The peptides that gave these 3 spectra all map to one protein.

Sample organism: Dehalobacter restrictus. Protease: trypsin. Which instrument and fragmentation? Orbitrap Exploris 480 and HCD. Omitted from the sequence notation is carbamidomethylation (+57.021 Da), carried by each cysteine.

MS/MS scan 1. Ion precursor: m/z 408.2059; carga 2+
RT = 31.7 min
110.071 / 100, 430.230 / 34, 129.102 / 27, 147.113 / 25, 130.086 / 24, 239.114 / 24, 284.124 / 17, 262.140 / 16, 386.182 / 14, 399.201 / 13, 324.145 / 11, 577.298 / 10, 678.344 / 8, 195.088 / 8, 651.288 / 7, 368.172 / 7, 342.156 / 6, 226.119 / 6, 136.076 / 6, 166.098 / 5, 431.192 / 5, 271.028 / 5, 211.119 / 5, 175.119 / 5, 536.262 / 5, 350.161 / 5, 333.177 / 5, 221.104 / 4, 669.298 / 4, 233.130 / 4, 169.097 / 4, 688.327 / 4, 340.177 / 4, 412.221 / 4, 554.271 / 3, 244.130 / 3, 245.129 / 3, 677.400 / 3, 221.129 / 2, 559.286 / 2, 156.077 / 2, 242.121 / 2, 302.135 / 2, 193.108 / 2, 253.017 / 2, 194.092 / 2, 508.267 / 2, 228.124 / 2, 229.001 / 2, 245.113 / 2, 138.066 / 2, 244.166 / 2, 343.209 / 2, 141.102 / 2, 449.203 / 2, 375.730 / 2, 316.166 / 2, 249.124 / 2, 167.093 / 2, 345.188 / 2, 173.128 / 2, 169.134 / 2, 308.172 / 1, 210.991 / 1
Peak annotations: imm H (110.071), y4 (430.230), y1-H2O (129.102), y1 (147.113), y1-NH3 (130.086), b2 (239.114), int PAD (284.124), y2 (262.140), b3 (386.182), precursor-H2O(2+) (399.201), y5 (577.298), y6 (678.344), b6-H2O (651.288), b3-H2O (368.172), int FPAD (431.192), a2 (211.119), b5-H2O (536.262), y3 (333.177), b2-H2O (221.104), b6 (669.298), int PA (169.097), y4-H2O (412.221), b5 (554.271), y2-H2O (244.130), int FP (245.129), int TF-CO (221.129), y5-H2O (559.286), b4(2+) (242.121), y2-NH3 (245.113), int PA-CO (141.102), int FPA (316.166), int TF (249.124)
Possible peptides:
1) HTFPADK: confident, 99%

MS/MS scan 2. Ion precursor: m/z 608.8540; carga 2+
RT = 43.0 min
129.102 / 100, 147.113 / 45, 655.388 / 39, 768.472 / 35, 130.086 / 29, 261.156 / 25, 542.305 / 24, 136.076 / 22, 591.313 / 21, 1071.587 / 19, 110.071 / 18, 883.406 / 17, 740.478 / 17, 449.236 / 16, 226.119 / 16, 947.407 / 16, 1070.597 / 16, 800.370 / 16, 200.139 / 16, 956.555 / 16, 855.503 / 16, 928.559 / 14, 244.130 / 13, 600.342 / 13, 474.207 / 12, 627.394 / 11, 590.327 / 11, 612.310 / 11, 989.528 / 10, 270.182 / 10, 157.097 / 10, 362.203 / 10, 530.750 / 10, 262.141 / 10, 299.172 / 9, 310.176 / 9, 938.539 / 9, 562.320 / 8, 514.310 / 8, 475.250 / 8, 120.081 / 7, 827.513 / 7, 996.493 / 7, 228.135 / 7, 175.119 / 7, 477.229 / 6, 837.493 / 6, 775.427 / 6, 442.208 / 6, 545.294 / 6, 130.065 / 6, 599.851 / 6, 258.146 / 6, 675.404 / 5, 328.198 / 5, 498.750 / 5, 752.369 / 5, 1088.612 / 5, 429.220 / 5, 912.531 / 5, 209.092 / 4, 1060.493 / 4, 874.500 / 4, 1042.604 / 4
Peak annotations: y1-H2O (129.102), y1 (147.113), b6 (655.388), b7 (768.472), y1-NH3 (130.086), y2 (261.156), b5 (542.305), a7 (740.478), y4 (449.236), b10 (1070.597), b9 (956.555), b8 (855.503), a9 (928.559), y2-NH3 (244.130), precursor-NH3(2+) (600.342), a6 (627.394), y3 (362.203), b9-H2O (938.539), y5 (562.320), a5 (514.310), a8 (827.513), b8-H2O (837.493), y5-NH3 (545.294), precursor-H2O(2+) (599.851), y6 (675.404), b6(2+) (328.198), b4 (429.220), a10 (1042.604)
Possible peptides:
1) GRTNIILSTNK: confident, 99%
Another precursor seems to contribute: GVIM[Oxidation]GMHNVDK [z=2] - b2 (157.097), y2 (262.141), b3 (270.182), y4 (475.250), y5 (612.310), y7 (800.370), y8 (947.407), y9 (1060.493)

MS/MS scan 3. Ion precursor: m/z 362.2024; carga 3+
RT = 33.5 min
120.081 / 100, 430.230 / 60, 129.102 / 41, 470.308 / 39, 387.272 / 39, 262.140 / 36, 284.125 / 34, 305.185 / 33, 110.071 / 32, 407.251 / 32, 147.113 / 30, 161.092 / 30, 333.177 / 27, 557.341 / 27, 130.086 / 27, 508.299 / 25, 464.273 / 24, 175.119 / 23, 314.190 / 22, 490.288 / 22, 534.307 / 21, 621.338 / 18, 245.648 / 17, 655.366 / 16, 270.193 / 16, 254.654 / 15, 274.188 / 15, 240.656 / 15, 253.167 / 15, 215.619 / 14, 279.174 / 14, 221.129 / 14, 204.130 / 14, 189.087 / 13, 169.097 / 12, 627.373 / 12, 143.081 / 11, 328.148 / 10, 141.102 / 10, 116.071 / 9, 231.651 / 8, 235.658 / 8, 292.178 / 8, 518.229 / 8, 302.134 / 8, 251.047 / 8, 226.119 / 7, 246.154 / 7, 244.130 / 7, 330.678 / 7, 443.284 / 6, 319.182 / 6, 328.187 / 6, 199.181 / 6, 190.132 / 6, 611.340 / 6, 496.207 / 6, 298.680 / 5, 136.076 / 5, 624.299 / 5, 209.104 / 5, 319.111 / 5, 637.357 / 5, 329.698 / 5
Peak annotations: imm F (120.081), y4 (430.230), y1-H2O (129.102), y2 (262.140), int PAD (284.125), imm H (110.071), b3 (407.251), y1 (147.113), y3 (333.177), y1-NH3 (130.086), b4 (508.299), b4-H2O (490.288), b4-H2O(2+) (245.648), b5 (655.366), b2 (270.193), b4(2+) (254.654), b2-NH3 (253.167), y4(2+) (215.619), b3(2+) (204.130), int PA (169.097), a5 (627.373), int PA-CO (141.102), y2-H2O (244.130), b5-H2O(2+) (319.182), b5(2+) (328.187), b5-H2O (637.357)
Possible peptides:
1) IRHTFPADK: confident, 99%

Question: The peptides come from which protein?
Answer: dihydrofolate reductase (GQ588_02620, A0A857DFY7).

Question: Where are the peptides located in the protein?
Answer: GRTNIILSTNK (57-67), IRHTFPADK (119-127), HTFPADK (121-127).

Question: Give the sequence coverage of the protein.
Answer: Coverage 12% (20/162 residues).